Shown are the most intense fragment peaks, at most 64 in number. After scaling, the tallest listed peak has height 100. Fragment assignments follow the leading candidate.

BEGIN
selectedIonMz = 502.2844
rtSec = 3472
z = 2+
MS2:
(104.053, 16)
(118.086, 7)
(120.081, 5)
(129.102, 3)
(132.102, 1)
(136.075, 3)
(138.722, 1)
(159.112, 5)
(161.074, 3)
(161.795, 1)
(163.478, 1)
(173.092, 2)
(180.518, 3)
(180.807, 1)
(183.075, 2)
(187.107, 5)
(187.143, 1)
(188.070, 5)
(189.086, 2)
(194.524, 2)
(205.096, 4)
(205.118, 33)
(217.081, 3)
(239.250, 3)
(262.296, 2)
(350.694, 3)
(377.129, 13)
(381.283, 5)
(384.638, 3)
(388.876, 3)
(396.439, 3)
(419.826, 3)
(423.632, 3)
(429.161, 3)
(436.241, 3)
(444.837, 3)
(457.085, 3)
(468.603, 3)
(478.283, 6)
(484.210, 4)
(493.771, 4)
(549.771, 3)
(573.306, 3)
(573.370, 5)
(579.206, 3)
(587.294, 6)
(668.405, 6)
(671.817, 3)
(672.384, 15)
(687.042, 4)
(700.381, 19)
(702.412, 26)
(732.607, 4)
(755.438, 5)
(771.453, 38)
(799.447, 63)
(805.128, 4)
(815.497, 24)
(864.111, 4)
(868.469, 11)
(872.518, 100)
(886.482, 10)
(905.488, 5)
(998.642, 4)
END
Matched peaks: y1 +V at 118.086; y2 +S at 205.118; y5 +RLV at 573.370; y6 +E at 702.412; y7 +L at 815.497; y8 +G at 872.518; b5 at 587.294; b6 +L at 700.381; b6++ at 350.694; b7 +V at 799.447; b8 +S at 886.482; y2-H2O at 187.107; b8-H2O at 868.469; a2 at 161.074; a6 at 672.384; a7 at 771.453; precursor-NH3++ at 493.771; immonium M at 104.053
Interpretation: MGLERLVSV
Match confidence: 99%
Monoisotopic mass: 1002.5532 Da
Mass error: +1.0 ppm
Protein: Alanine--tRNA ligase, cytoplasmic (AARS1, P49588)
Species: Homo sapiens

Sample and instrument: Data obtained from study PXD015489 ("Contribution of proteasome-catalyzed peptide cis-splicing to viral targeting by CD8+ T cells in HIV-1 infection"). Taxon: Homo sapiens. Experimental condition: strain: C8166; material: T cell line cells; treatment: HIV-1 IIIB infection; extract: HLA class I-bound peptides (W6/32 immunoprecipitation). Digestion protocol: none (no protease). Run on Orbitrap Fusion Lumos.